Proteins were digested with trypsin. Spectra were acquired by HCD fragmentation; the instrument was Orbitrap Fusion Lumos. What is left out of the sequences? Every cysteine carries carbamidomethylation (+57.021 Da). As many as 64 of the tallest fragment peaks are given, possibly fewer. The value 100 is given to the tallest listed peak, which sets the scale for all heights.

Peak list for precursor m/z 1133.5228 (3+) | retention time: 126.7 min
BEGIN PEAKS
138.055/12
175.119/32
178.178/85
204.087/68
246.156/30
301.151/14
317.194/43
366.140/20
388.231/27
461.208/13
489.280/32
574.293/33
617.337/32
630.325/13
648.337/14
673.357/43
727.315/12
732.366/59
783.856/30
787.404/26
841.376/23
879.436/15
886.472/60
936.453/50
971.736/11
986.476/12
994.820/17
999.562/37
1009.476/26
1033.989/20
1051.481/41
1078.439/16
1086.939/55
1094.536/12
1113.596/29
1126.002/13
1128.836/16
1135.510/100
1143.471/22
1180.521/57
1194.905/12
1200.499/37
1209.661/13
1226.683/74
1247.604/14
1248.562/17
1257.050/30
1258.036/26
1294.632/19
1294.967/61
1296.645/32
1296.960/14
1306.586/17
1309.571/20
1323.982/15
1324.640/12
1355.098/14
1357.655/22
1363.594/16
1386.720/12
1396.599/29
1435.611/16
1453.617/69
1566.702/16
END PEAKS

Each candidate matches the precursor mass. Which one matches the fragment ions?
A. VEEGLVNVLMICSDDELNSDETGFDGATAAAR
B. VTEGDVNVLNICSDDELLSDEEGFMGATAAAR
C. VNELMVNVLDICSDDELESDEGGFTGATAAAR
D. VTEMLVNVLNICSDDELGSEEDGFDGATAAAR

Choose D, VTEMLVNVLNICSDDELGSEEDGFDGATAAAR. Match counts for b and y ions: 9 for A, 6 for B, 7 for C and 32 for D.

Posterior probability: 99%
Peak identities: y1 (175.119), y2 (246.156), y3 (317.194), y4 (388.231), y5 (489.280), y7 (617.337), y8 (732.366), y9 (879.436), y10 (936.453), y11 (1051.481), y12 (1180.521), y13 (1309.571), y14 (1396.599), y15 (1453.617), y15++ (727.315), y16 (1566.702), y16++ (783.856), y21++ (1086.939), y22++ (1143.471), y23++ (1200.499), y24++ (1257.050), y25++ (1306.586), y26++ (1363.594), b4 (461.208), b5 (574.293), b6 (673.357), b7 (787.404), b8 (886.472), b9 (999.562), b10 (1113.596), b11 (1226.683), b12 (1386.720), y15-H2O (1435.611), y26-NH3++ (1355.098), b11-NH3 (1209.661), int. GATA (301.151)